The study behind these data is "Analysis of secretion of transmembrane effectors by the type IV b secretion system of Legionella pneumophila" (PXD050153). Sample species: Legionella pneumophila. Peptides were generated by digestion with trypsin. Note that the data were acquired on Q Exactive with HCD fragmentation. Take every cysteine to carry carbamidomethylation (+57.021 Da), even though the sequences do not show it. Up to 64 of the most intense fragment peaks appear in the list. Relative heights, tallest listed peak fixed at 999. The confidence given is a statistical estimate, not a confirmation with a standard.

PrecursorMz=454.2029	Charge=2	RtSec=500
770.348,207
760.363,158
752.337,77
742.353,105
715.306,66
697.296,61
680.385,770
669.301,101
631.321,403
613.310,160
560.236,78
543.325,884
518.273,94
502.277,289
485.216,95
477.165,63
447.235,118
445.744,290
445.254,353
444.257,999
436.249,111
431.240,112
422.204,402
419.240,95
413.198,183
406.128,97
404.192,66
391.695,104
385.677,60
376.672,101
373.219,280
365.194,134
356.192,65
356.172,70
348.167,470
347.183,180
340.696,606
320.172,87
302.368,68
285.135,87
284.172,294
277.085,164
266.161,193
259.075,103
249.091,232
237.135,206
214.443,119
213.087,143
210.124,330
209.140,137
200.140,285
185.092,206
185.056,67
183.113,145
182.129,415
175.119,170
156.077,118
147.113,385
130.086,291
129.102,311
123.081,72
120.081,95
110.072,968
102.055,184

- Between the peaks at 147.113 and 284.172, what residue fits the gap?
  With a residue mass of 137.059, histidine (H) matches the gap of 137.059.

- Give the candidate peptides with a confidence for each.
  M(ox)EEAFHK
Match confidence: 0.99

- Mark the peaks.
  E immonium (102.055), H immonium (110.072), F immonium (120.081), y1-H2O (129.102), y1-NH3 (130.086), y1 (147.113), b2-CH4SO (213.087), a2 (249.091), b2-H2O (259.075), y2-H2O (266.161), b2 (277.085), y2 (284.172), int(AFH) (356.172), b3 (406.128), precursor-CH4SO²⁺ (422.204), y3 (431.240), b4 (477.165), int(EAFH) (485.216), y4 (502.277), b5-CH4SO (560.236), y5-H2O (613.310), y5 (631.321), b6-CH4SO (697.296), y6-H2O (742.353), y6 (760.363)
Likely interfering peptide: QVHVAPTR (2+), giving y1 (175.119), b3 (365.194), y3 (373.219), y4 (444.257), y5 (543.325), y6 (680.385)